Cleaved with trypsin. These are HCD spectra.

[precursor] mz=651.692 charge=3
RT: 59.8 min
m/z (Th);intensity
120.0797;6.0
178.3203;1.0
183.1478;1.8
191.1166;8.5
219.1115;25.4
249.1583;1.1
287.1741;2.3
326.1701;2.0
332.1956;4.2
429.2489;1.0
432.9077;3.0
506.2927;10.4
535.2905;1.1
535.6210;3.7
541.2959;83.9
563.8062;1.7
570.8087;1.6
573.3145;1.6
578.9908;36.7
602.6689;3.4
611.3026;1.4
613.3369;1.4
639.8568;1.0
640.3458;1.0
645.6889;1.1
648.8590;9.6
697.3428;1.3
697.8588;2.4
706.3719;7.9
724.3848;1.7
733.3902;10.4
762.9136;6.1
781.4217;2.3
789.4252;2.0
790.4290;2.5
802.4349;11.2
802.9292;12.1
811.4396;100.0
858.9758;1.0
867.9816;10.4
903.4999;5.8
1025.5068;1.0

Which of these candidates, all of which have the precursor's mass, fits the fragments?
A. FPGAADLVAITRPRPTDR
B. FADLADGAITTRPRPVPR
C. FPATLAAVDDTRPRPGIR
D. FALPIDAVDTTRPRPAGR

D
A count of matched b and y ions gives 1 for A, 3 for B, 1 for C and 12 for D.

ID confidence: 0.99
Ions assigned: 811.44 = y15²⁺ | 541.30 = y15³⁺ | 578.99 = y16³⁺ | 219.11 = b2 | 802.93 = y15-NH3²⁺ | 802.43 = y15-H2O²⁺ | 506.29 = y9²⁺ | 867.98 = y16²⁺ | 648.86 = y12²⁺ | 191.12 = a2 | 706.37 = y13²⁺ | 762.91 = y14²⁺ | 120.08 = Imm-F | 903.50 = y17²⁺ | 332.20 = b3 | 602.67 = y17³⁺ | 697.86 = y13-NH3²⁺ | 326.17 = internal PID | 563.81 = y10²⁺ | 613.34 = y11²⁺ | 611.30 = internal PIDAVD | 645.69 = precursor-H2O³⁺ | 639.86 = y12-H2O²⁺ | 640.35 = y12-NH3²⁺ | 429.25 = b4 | 858.98 = y16-H2O²⁺